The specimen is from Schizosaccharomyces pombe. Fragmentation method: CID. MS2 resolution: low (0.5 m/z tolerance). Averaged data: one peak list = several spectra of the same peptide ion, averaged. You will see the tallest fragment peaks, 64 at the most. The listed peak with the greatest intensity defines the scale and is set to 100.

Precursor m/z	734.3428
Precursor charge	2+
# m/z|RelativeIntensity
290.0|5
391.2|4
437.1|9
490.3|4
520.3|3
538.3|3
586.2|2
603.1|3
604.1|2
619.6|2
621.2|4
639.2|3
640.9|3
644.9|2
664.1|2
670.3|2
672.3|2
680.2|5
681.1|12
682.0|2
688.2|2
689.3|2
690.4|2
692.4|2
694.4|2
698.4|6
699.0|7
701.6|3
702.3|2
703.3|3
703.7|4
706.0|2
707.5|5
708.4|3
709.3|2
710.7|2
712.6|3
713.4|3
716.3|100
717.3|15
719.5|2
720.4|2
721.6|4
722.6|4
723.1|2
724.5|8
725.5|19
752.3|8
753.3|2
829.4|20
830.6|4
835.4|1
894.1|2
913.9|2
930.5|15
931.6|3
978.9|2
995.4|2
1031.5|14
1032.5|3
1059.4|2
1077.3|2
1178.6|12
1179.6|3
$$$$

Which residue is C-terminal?
The residue is arginine (R).

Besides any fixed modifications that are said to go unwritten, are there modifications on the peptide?
Yes: carbamidomethylation on C1.

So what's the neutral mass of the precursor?
1466.671 Da. Working: subtract the proton mass 1.00728 from the m/z, then multiply by 2.

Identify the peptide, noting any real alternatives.
C[Carbamidomethyl]EFTTLPEVTDR
ID confidence: secure, 99%

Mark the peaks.
716.3: y6+
829.4: y7+
725.5: parent-H2O++
930.5: y8+
717.3: y6+ 13C
1031.5: y9+
1178.6: y10+
437.1: b3+
752.3: b6+
698.4: y6-H2O+
391.2: y3+
490.3: y4+
621.2: b5-H2O+
830.6: y7+ 13C
538.3: b4+
520.3: b4-H2O+
1179.6: y10+ 13C
931.6: y8+ 13C
639.2: b5+
1032.5: y9+ 13C
753.3: b6+ 13C

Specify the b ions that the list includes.
b3, b4, b5 and b6.

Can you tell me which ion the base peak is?
The peak at m/z 716.3 is assigned to y6+, which represents the last 6 residues (PEVTDR), charge 1+.

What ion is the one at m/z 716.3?
mz=716.3; ion=y6+; description=the last 6 residues (PEVTDR), charge 1+